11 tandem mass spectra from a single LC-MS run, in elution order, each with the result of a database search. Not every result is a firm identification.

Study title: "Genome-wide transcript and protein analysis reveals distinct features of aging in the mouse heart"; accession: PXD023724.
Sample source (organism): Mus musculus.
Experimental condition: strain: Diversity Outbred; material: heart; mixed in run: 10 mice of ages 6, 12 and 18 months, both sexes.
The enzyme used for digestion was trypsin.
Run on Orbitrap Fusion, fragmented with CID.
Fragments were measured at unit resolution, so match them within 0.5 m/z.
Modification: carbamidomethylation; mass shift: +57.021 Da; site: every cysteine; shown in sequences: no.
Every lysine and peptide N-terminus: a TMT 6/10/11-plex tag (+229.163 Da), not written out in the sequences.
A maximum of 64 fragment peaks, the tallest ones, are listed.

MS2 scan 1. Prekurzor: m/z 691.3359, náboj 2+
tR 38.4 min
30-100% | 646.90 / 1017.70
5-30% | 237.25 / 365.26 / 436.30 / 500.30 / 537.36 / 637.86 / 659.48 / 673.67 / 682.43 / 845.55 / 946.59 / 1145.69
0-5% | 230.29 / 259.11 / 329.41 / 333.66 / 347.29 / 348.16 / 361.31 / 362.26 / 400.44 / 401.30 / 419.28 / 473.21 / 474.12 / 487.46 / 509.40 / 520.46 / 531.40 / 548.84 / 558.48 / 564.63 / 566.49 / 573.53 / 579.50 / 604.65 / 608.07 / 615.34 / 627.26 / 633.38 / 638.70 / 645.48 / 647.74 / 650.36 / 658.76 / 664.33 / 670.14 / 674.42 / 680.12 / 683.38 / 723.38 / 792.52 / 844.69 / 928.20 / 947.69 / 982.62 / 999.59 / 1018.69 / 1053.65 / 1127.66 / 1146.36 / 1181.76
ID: VAMQDATAQM[Oxidation]A
Estimated confidence: very strong, 99%
Monoisotopic mass: 1380.6580 Da
Intensity explained: 49%
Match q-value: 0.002
Neutral mass: 1380.657 Da
Peaks accounted for: 237.25: y2+; 347.29: y3-H2O+; 365.26: y3+; 400.44: b2+; 436.30: y4+; 531.40: b3+; 537.36: y5+; 659.48: b4+; 682.43: precursor-H2O++; 723.38: y7+; 845.55: b6+; 946.59: b7+; 947.69: b7+ M+1; 982.62: y9+; 999.59: b8-H2O+; 1017.70: b8+; 1018.69: b8+ M+1; 1053.65: y10+; 1145.69: b9+

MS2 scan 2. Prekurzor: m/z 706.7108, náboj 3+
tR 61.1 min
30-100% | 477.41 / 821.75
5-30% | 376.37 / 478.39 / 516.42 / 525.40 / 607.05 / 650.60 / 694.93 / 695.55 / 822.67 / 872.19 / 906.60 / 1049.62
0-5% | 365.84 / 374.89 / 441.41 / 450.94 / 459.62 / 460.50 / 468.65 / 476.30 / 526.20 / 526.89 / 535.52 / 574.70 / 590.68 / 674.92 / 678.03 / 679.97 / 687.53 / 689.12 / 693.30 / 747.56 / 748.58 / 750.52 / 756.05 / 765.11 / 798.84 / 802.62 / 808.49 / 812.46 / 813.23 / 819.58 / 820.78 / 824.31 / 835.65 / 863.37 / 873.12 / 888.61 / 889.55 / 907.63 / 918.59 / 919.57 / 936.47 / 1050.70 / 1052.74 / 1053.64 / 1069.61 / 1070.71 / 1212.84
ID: M[Oxidation]ATQASTLYSN[Deamidated]NITK
Estimated confidence: weak, 55%
Other possibilities: M[Oxidation]ATQASTLYSNN[Deamidated]ITK, weak, 40%
These differ only in where the modification sits.
Neutral mass: 2117.111 Da
Peaks accounted for for the first candidate: 376.37: y1+; 477.41: y2+; 478.39: y2+ M+1; 516.42: b8-H2O++; 525.40: b8++; 535.52: y7++; 607.05: b9++; 650.60: b10++; 765.11: b12++; 819.58: y5+; 821.75: b13++; 872.19: b14++; 888.61: y6-H2O+; 889.55: y6-NH3+; 906.60: y6+; 907.63: y6+ M+1; 1049.62: b8+; 1050.70: b8+ M+1; 1069.61: y7+; 1070.71: y7+ M+1

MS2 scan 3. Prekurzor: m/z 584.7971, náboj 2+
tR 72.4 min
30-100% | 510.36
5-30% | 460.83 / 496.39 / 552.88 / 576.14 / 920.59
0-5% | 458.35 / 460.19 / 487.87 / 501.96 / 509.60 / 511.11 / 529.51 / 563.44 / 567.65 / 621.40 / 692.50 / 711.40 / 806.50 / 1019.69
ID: DLYANNVM
Estimated confidence: strong, 90%
Monoisotopic mass: 1167.5797 Da
Intensity explained: 18%
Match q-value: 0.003
Neutral mass: 1167.580 Da
Peaks accounted for: 458.35: b2+; 576.14: precursor-H2O++; 621.40: b3+; 692.50: b4+; 920.59: b6+; 1019.69: b7+

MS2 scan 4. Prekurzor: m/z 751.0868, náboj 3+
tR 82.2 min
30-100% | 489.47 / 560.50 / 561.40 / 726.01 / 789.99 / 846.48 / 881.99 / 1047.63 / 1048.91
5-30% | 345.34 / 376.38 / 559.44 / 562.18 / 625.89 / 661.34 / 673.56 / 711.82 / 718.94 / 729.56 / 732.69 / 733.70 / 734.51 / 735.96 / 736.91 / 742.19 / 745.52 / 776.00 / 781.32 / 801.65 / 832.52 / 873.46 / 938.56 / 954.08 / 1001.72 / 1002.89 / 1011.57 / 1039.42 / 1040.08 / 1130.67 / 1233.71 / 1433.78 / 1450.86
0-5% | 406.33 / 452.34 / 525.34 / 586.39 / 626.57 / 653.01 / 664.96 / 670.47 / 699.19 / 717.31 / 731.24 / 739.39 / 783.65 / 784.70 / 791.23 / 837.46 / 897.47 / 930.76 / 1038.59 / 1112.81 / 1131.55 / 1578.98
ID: DLQLRLDEAEQLALK with a potassium ion in place of a proton (+37.956 Da); the site is not settled
Estimated confidence: strong, 90%
Neutral mass: 2250.239 Da
Peaks accounted for: 345.34: b1+; 376.38: y1+; 489.47: y2+; 560.50: y3+; 561.40: b7++; 586.39: b3+; 625.89: b8++; 661.34: b9++; 673.56: y4+; 699.19: y10++; 726.01: b10++; 745.52: precursor-H2O+++; 783.65: y5-H2O+; 784.70: y5-NH3+; 789.99: b11++; 801.65: y5+; 846.48: b12++; 881.99: b13++; 930.76: y6+; 938.56: b14++; 954.08: y14++; 1001.72: y7+; 1002.89: y7+ M+1; 1112.81: y8-H2O+; 1130.67: y8+; 1131.55: y8+ M+1; 1233.71: b8-NH3+; 1433.78: b10-NH3+; 1450.86: b10+; 1578.98: b11+

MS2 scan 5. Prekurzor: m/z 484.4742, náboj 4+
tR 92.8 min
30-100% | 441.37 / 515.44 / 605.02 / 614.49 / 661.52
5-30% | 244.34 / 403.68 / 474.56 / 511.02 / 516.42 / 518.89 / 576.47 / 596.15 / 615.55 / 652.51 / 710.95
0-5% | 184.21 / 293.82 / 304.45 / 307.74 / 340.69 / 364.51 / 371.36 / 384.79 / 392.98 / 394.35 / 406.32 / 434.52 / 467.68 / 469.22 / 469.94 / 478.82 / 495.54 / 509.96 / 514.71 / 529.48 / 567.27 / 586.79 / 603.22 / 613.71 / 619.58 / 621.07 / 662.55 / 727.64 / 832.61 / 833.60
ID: WVVIGDENYGEGSSR plus a calcium ion in place of two protons (+37.947 Da), site not determined
Estimated confidence: weak, 40%
Neutral mass: 1933.868 Da
Peaks accounted for: 514.71: b7++; 518.89: y9++; 576.47: y10++; 605.02: y11++; 614.49: b3+; 615.55: b3+ M+1; 661.52: y12++; 710.95: y13++

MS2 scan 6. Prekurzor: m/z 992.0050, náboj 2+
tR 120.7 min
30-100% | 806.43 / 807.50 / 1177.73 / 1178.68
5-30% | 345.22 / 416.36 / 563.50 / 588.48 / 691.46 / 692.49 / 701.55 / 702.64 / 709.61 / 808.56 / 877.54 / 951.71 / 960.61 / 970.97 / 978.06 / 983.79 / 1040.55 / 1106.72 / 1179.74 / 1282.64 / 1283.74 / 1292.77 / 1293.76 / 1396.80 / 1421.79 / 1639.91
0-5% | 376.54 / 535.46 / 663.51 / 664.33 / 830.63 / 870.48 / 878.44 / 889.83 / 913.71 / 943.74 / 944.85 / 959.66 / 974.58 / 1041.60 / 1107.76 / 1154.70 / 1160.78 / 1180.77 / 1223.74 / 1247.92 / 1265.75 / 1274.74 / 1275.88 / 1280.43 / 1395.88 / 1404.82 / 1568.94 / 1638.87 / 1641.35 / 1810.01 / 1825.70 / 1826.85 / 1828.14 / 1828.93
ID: DAFQN[Deamidated]AYLELGGLGER
Estimated confidence: very strong, 99%
Monoisotopic mass: 1981.9948 Da
Intensity explained: 54%
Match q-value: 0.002
Neutral mass: 1981.995 Da
Peaks accounted for: 345.22: b1+; 416.36: b2+; 535.46: a3+; 563.50: b3+; 588.48: y6+; 663.51: a4+; 691.46: b4+; 701.55: y7+; 702.64: y7+ M+1; 806.43: b5+; 807.50: b5+ M+1; 830.63: y8+; 877.54: b6+; 878.44: b6+ M+1; 943.74: y9+; 1040.55: b7+; 1041.60: b7+ M+1; 1106.72: y10+; 1107.76: y10+ M+1; 1160.78: y11-NH3+; 1177.73: y11+; 1265.75: b9-NH3+; 1274.74: y12-H2O+; 1282.64: b9+; 1283.74: b9+ M+1; 1292.77: y12+; 1395.88: b10+; 1638.87: y15+

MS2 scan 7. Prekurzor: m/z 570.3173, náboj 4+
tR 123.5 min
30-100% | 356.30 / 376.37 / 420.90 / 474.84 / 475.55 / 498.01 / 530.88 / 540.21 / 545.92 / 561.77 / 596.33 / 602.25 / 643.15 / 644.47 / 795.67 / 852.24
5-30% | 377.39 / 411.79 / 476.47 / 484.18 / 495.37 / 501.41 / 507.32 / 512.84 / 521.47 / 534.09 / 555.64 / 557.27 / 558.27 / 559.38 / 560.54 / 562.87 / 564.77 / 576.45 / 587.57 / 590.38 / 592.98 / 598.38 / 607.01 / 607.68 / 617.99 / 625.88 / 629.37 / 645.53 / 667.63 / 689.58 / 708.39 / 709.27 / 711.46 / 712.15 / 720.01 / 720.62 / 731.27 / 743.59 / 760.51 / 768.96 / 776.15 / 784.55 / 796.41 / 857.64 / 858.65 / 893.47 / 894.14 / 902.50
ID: VSLDVNHFAPEELTVK and a sodium ion in place of a proton (+21.982 Da), position not fixed by the fragments
Estimated confidence: strong, 90%
Neutral mass: 2277.240 Da
Peaks accounted for: 376.37: y1+; 377.39: y1+ M+1; 420.90: y5++; 474.84: y10+++; 475.55: y2+; 476.47: y2+ M+1; 498.01: b7++; 501.41: a3+; 534.09: y7++; 545.92: y12+++; 576.45: y3+; 607.01: b9++; 643.15: y9++; 644.47: b4+; 645.53: b4+ M+1; 689.58: y4+; 720.01: b11++; 743.59: b5+; 795.67: b12++; 852.24: b13++; 857.64: b6+; 858.65: b6+ M+1; 902.50: b14++

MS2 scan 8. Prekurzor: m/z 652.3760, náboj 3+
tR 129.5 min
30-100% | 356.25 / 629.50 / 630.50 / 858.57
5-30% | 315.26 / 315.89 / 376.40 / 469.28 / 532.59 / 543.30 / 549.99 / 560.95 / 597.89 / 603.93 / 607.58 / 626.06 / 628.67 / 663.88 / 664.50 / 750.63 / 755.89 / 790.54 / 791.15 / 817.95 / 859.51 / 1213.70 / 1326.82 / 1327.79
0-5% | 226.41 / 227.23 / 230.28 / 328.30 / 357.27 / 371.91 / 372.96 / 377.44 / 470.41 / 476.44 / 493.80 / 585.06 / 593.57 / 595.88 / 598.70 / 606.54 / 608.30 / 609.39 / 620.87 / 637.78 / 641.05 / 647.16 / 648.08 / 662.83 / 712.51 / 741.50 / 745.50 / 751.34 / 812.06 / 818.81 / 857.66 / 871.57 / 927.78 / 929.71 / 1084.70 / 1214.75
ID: ADTLDLPEELPGVK
Estimated confidence: very strong, 99%
Monoisotopic mass: 1954.1029 Da
Intensity explained: 52%
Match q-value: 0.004
Neutral mass: 1954.106 Da
Peaks accounted for: 315.26: y4++; 371.91: y5++; 376.40: y1+; 377.44: y1+ M+1; 469.28: b7-H2O++; 532.59: y3+; 607.58: b9++; 629.50: y4+; 712.51: b11++; 745.50: b5+; 790.54: b13++; 858.57: b6+; 859.51: b6+ M+1; 1084.70: b8+; 1213.70: b9+; 1214.75: b9+ M+1; 1326.82: b10+; 1327.79: b10+ M+1

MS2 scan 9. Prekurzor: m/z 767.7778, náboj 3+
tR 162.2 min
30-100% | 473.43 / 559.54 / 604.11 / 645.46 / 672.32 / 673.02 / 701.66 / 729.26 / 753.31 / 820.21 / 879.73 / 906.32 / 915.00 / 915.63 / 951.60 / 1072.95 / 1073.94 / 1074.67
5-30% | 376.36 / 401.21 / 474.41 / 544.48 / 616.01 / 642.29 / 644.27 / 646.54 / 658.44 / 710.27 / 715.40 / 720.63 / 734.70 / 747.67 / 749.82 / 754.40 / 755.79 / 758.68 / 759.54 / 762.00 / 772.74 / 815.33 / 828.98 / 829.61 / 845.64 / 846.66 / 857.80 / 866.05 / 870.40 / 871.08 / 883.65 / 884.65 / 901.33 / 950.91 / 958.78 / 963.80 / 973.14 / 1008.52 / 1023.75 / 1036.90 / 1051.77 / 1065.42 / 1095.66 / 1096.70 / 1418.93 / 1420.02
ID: unassigned
Neutral mass: 2300.312 Da

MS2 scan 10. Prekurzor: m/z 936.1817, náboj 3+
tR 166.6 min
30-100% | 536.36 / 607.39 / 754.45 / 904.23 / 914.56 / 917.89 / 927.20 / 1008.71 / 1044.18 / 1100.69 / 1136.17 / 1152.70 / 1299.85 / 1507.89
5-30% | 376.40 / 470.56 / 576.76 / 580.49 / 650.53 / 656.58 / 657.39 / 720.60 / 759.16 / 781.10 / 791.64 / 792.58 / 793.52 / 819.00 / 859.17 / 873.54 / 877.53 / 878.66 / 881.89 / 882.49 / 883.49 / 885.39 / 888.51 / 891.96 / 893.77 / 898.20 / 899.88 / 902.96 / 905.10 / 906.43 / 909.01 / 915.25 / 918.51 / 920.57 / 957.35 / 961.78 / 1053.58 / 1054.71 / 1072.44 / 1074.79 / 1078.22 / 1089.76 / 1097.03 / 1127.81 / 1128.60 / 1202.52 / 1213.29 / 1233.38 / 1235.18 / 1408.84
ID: NFYGGN[Deamidated]GIVGAQVPLGAGIALACK
Estimated confidence: moderate, 80%
Other possibilities: N[Deamidated]FYGGNGIVGAQVPLGAGIALACK, very weak, 15%
These differ only in where the modification sits.
Neutral mass: 2805.523 Da
Peaks accounted for for the first candidate: 376.40: y1+; 536.36: y2+; 607.39: y3+; 650.53: y11++; 720.60: y4+; 754.45: b13++; 791.64: y5+; 792.58: y5+ M+1; 877.53: y16++; 914.56: b17-H2O++; 961.78: y7+; 1008.71: b19++; 1044.18: b20++; 1053.58: b8+; 1054.71: b8+ M+1; 1089.76: y9+; 1100.69: b21++; 1136.17: b22++; 1152.70: b9+; 1299.85: y11+; 1408.84: b12+; 1507.89: b13+

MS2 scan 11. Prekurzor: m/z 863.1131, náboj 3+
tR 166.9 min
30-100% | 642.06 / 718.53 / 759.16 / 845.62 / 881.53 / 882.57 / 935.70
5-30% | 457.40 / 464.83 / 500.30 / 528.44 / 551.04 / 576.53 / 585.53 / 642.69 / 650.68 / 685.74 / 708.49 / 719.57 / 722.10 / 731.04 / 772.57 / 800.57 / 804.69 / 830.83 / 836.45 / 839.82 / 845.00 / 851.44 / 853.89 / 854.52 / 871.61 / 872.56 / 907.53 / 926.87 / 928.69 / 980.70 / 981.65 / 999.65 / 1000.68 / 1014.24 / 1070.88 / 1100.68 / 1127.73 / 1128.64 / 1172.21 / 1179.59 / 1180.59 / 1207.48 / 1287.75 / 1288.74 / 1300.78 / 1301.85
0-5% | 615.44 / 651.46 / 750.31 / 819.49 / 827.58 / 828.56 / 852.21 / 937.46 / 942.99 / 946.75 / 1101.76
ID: NLASGGAAGATSLCFVYPLDFAR
Estimated confidence: very strong, 99%
Monoisotopic mass: 2586.3103 Da
Intensity explained: 71%
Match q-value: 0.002
Neutral mass: 2586.317 Da
Peaks accounted for: 457.40: b2+; 528.44: b3+; 551.04: b11++; 585.53: b12-H2O++; 615.44: b4+; 642.06: b13-H2O++; 718.53: y6+; 719.57: y6+ M+1; 722.10: b14-H2O++; 731.04: b14++; 772.57: a7+; 800.57: b7+; 804.69: b15++; 845.00: b16-H2O++; 871.61: b8+; 872.56: b8+ M+1; 881.53: y7+; 882.57: y7+ M+1; 926.87: b17-H2O++; 928.69: b9+; 935.70: b17++; 980.70: y8+; 999.65: b10+; 1000.68: b10+ M+1; 1100.68: b11+; 1101.76: b11+ M+1; 1127.73: y9+; 1128.64: y9+ M+1; 1207.48: b22++; 1287.75: y10+; 1288.74: y10+ M+1; 1300.78: b13+; 1301.85: b13+ M+1